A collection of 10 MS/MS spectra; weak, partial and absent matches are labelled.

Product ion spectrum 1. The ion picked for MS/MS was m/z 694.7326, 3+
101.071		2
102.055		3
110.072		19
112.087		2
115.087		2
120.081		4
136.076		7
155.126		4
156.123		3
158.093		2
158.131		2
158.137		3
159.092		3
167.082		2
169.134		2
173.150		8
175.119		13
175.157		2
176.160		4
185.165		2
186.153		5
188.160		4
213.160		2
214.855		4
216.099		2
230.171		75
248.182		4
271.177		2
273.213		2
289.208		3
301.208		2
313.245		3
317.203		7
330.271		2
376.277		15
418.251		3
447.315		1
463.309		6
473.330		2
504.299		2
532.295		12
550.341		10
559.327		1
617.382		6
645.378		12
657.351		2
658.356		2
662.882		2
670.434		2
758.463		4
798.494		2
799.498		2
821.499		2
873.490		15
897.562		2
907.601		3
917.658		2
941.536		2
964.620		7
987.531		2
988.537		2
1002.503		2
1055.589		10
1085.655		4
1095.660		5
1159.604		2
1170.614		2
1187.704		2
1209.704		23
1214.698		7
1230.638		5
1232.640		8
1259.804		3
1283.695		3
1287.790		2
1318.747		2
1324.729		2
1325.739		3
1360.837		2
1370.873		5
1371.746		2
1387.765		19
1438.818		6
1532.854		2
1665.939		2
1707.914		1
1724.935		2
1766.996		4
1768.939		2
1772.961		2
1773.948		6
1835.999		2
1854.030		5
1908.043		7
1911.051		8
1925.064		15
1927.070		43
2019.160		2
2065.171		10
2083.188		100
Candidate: (tmt)-STNILDNMGK(tmt)SSK(tmt)
Estimated confidence: secure, 99%
Assigned peaks: intact tag at 230.171, a1 at 289.208, b1 at 317.203, y1 at 376.277, b2 at 418.251, y2 at 463.309, a3 at 504.299, b3 at 532.295, y3 at 550.341, a4 at 617.382, b4 at 645.378, b5 at 758.463, b6 at 873.490, y4 at 907.601, y5 at 964.620, b7 at 987.531, y6 at 1095.660, y7 at 1209.704, y8 at 1324.729, y8 iso1 at 1325.739, b10 at 1532.854

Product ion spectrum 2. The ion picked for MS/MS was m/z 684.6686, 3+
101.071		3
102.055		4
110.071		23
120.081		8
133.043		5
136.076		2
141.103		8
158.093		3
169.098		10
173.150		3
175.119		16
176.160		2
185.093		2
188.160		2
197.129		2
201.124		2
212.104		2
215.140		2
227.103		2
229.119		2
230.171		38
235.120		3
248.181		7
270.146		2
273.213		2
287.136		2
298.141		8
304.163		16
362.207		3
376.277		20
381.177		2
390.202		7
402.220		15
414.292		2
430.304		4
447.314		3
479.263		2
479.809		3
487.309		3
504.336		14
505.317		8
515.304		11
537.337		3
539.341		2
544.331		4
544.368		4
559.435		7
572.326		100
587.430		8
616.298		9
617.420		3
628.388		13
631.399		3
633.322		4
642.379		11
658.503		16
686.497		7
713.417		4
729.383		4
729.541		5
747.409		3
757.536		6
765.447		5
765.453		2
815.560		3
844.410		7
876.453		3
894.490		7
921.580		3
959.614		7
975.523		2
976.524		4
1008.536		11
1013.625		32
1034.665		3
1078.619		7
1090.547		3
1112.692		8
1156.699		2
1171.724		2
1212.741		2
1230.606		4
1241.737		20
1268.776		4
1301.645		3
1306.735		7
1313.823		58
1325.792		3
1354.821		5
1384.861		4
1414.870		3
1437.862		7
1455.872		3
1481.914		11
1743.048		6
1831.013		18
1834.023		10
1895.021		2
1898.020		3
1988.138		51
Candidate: (tmt)-C(cam)PELDC(cam)SFTAHEK(tmt)
Estimated confidence: probable, 90%
Assigned peaks: imm. E at 102.055, imm. H at 110.071, imm. F at 120.081, imm. C(cam) at 133.043, intact tag at 230.171, a1 at 362.207, y1 at 376.277, b1 at 390.202, y2-H2O at 487.309, y2 at 505.317, b3 at 616.298, y3 at 642.379, y4 at 713.417, b4 at 729.383, b5 at 844.410

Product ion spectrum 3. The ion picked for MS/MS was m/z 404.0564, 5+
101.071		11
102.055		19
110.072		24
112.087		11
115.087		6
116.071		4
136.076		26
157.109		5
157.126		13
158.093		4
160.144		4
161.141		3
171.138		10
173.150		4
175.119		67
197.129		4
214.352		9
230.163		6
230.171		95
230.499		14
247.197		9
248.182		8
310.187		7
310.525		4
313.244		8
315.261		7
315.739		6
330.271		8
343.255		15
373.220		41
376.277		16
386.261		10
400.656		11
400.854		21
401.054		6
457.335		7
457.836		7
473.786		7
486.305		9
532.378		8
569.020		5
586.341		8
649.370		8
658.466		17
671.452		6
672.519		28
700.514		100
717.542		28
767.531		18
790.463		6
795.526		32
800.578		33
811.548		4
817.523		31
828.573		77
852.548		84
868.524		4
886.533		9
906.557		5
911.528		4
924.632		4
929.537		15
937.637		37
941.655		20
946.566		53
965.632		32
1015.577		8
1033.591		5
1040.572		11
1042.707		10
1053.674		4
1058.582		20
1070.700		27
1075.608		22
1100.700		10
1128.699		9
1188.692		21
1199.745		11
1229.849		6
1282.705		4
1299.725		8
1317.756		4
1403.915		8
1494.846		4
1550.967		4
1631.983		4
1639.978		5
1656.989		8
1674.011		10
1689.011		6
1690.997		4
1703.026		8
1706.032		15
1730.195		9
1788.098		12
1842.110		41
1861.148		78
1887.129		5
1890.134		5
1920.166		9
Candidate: (tmt)-LK(tmt)QLEQAAGSRK(tmt)
Estimated confidence: uncertain, 45%
Other possibilities: (tmt)-LK(tmt)QELQAAGSRK(tmt), outside chance, 30%
The order of two neighbouring residues is in doubt.
Assigned peaks (top candidate): imm. Q at 101.071, imm. E at 102.055, imm. R-NH3 at 112.087, intact tag at 230.171, a1 at 315.261, b1 at 343.255, y1 at 376.277, prec-NH3 5+ at 400.656, prec-NH3 5+ iso1 at 400.854, prec-NH3 5+ iso2 at 401.054, y7 2+ at 473.786, y2 at 532.378, y9-NH3 2+ at 586.341, a2 at 672.519, b2 at 700.514, a3 at 800.578, b3-NH3 at 811.548, b3 at 828.573, b4-NH3 at 924.632, y7-NH3 at 929.537, b4 at 941.655, y7 at 946.566, a5 at 1042.707, b5-NH3 at 1053.674, y8-NH3 at 1058.582, b5 at 1070.700, y8 at 1075.608, y9 at 1188.692, y10-NH3 at 1299.725, y11-NH3 at 1656.989, y11 at 1674.011

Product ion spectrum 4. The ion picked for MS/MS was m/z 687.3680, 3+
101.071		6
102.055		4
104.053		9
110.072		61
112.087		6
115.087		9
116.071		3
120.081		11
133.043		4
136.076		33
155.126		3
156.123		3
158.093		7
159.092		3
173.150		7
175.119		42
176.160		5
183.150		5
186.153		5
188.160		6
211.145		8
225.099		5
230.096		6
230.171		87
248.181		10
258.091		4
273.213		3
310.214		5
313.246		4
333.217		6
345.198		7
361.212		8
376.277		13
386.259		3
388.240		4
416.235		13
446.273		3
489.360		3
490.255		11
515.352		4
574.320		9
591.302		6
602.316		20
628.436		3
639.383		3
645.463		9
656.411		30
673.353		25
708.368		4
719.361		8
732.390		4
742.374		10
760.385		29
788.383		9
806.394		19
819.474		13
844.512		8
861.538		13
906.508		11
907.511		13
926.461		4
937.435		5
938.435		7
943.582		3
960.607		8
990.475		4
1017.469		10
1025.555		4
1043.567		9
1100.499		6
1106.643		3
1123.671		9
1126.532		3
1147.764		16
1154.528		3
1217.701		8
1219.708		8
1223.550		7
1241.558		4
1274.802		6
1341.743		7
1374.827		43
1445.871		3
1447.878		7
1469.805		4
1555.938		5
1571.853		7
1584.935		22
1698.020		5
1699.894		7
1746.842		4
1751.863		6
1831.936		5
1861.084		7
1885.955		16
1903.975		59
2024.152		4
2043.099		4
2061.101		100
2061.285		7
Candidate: (tmt)-METQSMYVSELK(tmt)R
Estimated confidence: secure, 99%
Assigned peaks: imm. Q at 101.071, imm. E at 102.055, imm. M at 104.053, imm. R-NH3 at 112.087, imm. Y at 136.076, y1-NH3 at 158.093, y1 at 175.119, intact tag at 230.171, a1 at 333.217, b1 at 361.212, b2 at 490.255, y2-NH3 at 515.352, b3 at 591.302, y3-NH3 at 628.436, y3 at 645.463, b4 at 719.361, b5-H2O at 788.383, b5 at 806.394, y5-NH3 at 844.512, y5 at 861.538, b6 at 937.435, y6-NH3 at 943.582, y6 at 960.607, b7 at 1100.499, y7-NH3 at 1106.643, y7 at 1123.671, y9 at 1341.743, y10 at 1469.805, y12 at 1699.894

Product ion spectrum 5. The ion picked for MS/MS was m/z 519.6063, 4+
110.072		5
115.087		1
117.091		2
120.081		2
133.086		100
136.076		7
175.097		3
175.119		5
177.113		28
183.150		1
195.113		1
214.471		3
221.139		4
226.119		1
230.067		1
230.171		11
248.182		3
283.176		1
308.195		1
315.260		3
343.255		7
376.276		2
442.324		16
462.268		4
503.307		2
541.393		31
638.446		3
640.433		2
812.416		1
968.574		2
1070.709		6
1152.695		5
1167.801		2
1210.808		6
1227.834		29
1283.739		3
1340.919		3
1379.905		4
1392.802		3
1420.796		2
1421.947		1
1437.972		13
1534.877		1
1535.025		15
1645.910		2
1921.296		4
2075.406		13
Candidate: (tmt)-IVVPPLPGK(tmt)ALK(tmt)R
Estimated confidence: secure, 99%
Assigned peaks: y1 at 175.119, intact tag at 230.171, a1 at 315.260, b1 at 343.255, b2 at 442.324, b3 at 541.393, b4 at 638.446, y7-NH3 at 1210.808, y7 at 1227.834, y8 at 1340.919, y9 at 1437.972, y10 at 1535.025, prec at 2075.406

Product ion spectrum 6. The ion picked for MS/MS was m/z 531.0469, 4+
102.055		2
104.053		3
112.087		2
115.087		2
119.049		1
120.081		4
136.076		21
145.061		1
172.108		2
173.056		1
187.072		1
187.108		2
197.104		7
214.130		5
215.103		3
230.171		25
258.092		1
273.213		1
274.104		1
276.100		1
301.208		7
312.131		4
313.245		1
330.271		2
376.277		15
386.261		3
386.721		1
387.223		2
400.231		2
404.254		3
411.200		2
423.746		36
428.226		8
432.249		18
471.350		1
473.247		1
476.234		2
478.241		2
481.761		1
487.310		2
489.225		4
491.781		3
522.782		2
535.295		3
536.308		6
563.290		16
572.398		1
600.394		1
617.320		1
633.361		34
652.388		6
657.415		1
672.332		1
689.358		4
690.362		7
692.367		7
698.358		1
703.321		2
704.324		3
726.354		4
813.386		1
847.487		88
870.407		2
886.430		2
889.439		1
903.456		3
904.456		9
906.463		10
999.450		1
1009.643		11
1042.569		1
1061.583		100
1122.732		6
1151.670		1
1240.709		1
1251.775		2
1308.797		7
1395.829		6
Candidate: (tmt)-AMMYSGELK(tmt)FEK(tmt)
Estimated confidence: secure, 99%
Assigned peaks: imm. E at 102.055, imm. M at 104.053, imm. F at 120.081, imm. Y at 136.076, intact tag at 230.171, a1 at 273.213, SGE internal at 274.104, b1 at 301.208, y1 at 376.277, a2 at 404.254, b2 at 432.249, y2-H2O at 487.310, a3 at 535.295, b3 at 563.290, ELK(tmt) internal at 600.394, y3 at 652.388, GELK(tmt) internal at 657.415, a4 at 698.358, b4 at 726.354, b5 at 813.386, b6 at 870.407, b7 at 999.450, y4 at 1009.643, y5 at 1122.732, y6 at 1251.775, y7 at 1308.797, y8 at 1395.829

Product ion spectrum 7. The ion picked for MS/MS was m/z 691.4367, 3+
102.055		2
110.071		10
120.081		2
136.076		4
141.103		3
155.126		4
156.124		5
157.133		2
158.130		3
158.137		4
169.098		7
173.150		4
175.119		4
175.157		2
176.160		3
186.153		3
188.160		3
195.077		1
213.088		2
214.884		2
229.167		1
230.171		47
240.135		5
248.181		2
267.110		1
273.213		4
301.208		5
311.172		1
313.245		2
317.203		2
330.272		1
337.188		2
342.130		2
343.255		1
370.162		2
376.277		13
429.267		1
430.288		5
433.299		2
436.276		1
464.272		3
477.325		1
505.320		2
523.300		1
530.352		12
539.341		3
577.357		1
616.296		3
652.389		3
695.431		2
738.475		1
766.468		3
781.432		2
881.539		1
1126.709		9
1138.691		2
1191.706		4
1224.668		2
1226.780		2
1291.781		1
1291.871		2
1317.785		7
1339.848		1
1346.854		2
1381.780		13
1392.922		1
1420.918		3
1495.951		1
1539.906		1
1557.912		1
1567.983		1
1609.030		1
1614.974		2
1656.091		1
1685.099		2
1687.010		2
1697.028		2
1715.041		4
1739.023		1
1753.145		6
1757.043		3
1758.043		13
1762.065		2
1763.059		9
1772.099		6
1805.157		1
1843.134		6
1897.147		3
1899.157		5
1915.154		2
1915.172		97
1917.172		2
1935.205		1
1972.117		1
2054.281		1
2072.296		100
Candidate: (tmt)-AYLK(tmt)K(tmt)EFEK(tmt)
Estimated confidence: probable, 90%
Assigned peaks: imm. E at 102.055, imm. F at 120.081, imm. Y at 136.076, intact tag at 230.171, a1 at 273.213, b1 at 301.208, y1 at 376.277, a2 at 436.276, b2 at 464.272, y2 at 505.320, b3 at 577.357, y3 at 652.389, y4 at 781.432, y5 at 1138.691, b5 at 1291.871, a6 at 1392.922, b6 at 1420.918, y6 at 1495.951, b7 at 1567.983, y7 at 1609.030, b8 at 1697.028, y8 at 1772.099, prec at 2072.296

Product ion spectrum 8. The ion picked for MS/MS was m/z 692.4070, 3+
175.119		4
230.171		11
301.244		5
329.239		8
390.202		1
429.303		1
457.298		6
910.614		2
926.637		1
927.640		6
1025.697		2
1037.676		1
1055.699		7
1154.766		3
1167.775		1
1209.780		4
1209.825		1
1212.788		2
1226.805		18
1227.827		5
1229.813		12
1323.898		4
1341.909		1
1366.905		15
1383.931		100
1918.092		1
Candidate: (tmt)-C(cam)PQC(cam)QIVVQK(tmt)K(tmt)
Estimated confidence: uncertain, 60%
Other possibilities: (tmt)-VPK(tmt)QTLSAAAVFNDR, outside chance, 10%
More than one sequence is compatible with the scan.
Assigned peaks (top candidate): intact tag at 230.171, b1 at 390.202

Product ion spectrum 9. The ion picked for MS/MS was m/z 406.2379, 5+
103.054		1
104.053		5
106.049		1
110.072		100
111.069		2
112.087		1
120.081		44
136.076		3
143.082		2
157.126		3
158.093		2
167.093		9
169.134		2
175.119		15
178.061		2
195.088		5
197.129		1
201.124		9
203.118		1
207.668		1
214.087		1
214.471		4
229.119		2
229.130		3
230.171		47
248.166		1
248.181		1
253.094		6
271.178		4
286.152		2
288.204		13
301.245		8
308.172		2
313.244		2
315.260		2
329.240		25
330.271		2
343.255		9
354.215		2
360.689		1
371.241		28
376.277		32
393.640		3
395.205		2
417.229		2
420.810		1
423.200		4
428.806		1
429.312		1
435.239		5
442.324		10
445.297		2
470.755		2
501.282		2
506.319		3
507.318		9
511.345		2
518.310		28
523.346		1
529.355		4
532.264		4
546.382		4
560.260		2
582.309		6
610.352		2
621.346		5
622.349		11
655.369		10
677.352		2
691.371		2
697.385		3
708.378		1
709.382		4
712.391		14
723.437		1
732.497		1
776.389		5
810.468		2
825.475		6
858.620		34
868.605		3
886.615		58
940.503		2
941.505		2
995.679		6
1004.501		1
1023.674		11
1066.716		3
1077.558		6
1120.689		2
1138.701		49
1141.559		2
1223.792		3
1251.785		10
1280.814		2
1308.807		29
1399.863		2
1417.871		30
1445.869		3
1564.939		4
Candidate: (tmt)-VISK(tmt)HDLGHFM(ox)LR
Estimated confidence: secure, 99%
Assigned peaks: imm. M at 104.053, imm. H at 110.072, imm. R-NH3 at 112.087, imm. F at 120.081, y1-NH3 at 158.093, GH-CO internal at 167.093, y1 at 175.119, GH internal at 195.088, IS internal at 201.124, DL internal at 229.119, intact tag at 230.171, HD internal at 253.094, y2-NH3 at 271.178, y2 at 288.204, a1 at 301.245, LGH internal at 308.172, b1 at 329.240, y3-CH4SO at 371.241, y3-H2O at 417.229, HDLG internal at 423.200, y3 at 435.239, b2 at 442.324, SK(tmt) internal at 445.297, b3-H2O at 511.345, y4-CH4SO at 518.310, b3 at 529.355, y4 at 582.309, K(tmt)HD internal at 610.352, y5-CH4SO at 655.369, SK(tmt)HD internal at 697.385, y6-CH4SO at 712.391, b9 2+ at 723.437, y6 at 776.389, y7-CH4SO at 825.475, a4 at 858.620, b4-H2O at 868.605, b4 at 886.615, y8-CH4SO at 940.503, y8-CH4SO iso1 at 941.505, a5 at 995.679, y8 at 1004.501, b5 at 1023.674, y9-CH4SO at 1077.558, b6-H2O at 1120.689, b6 at 1138.701, y9 at 1141.559, a7 at 1223.792, b7 at 1251.785, a8 at 1280.814, b8 at 1308.807, a9 at 1417.871, b9 at 1445.869

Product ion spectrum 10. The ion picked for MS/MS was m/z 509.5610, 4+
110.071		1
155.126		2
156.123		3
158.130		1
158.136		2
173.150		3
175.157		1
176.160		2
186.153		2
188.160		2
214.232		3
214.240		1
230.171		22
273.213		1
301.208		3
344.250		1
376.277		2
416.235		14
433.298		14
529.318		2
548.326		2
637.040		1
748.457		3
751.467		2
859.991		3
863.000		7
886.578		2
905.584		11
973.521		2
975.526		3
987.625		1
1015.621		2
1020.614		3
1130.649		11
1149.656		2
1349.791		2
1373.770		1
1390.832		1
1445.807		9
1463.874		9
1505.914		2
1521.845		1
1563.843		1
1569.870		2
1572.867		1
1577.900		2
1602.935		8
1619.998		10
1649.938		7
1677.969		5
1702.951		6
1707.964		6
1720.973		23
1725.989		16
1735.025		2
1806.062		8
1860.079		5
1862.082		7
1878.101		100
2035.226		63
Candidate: (tmt)-ADIK(tmt)EDK(tmt)DGK(tmt)
Estimated confidence: secure, 99%
Assigned peaks: intact tag at 230.171, a1 at 273.213, b1 at 301.208, y1 at 376.277, b2 at 416.235, y2 at 433.298, b3 at 529.318, y3 at 548.326, b4 at 886.578, y4 at 905.584, a5 at 987.625, b5 at 1015.621, y5 at 1020.614, b6 at 1130.649, y6 at 1149.656, b8 at 1602.935, y8 at 1619.998, y9 at 1735.025, prec at 2035.226

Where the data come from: The specimen is from Homo sapiens. Digestion: trypsin. Data were collected on Q Exactive HF-X. Multiply charged fragments may be listed at their singly charged m/z, since the data were charge-deconvoluted.